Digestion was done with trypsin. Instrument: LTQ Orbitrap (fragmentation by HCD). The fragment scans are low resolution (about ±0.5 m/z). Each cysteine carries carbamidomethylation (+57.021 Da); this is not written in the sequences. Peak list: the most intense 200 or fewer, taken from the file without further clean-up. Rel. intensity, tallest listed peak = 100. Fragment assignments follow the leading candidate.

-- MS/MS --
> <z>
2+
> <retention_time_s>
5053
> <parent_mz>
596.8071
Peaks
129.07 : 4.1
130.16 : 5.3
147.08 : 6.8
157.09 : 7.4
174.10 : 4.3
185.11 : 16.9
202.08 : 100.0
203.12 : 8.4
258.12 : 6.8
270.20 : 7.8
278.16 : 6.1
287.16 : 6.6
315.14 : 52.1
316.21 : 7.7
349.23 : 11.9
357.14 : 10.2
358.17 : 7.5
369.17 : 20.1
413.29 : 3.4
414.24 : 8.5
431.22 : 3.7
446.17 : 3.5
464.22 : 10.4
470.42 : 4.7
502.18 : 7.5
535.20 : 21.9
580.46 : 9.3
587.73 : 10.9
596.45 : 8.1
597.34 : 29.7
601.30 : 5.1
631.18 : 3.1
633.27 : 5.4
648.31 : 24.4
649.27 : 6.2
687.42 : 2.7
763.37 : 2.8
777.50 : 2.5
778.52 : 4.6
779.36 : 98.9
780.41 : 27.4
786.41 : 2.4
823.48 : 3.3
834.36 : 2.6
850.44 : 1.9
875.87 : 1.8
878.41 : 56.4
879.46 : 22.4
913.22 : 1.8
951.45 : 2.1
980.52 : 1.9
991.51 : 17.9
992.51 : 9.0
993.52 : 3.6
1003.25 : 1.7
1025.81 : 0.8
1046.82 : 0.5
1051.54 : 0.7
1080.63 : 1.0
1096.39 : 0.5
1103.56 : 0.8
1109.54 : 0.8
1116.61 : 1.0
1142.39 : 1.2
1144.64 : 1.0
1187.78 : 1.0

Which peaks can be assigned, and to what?
| m/z | ion |
|---|---|
| 129.07 | y1-H2O |
| 130.16 | y1-NH3 |
| 147.08 | y1 |
| 174.10 | a2 |
| 185.11 | b2-NH3 |
| 202.08 | b2 |
| 278.16 | y2 |
| 287.16 | a3 |
| 315.14 | b3 |
| 349.23 | y3 |
| 414.24 | b4 |
| 446.17 | y4-H2O |
| 464.22 | y4 |
| 535.20 | y5 |
| 587.73 | precursor-H2O^2 |
| 648.31 | y6 |
| 649.27 | y6 13C |
| 779.36 | y7 |
| 780.41 | y7 13C |
| 878.41 | y8 |
| 879.46 | y8 13C |
| 991.51 | y9 |
| 992.51 | y9 13C |

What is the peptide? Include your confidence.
{"SNLVMIADAMK": "99%"}

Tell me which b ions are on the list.
b2, b3 and b4.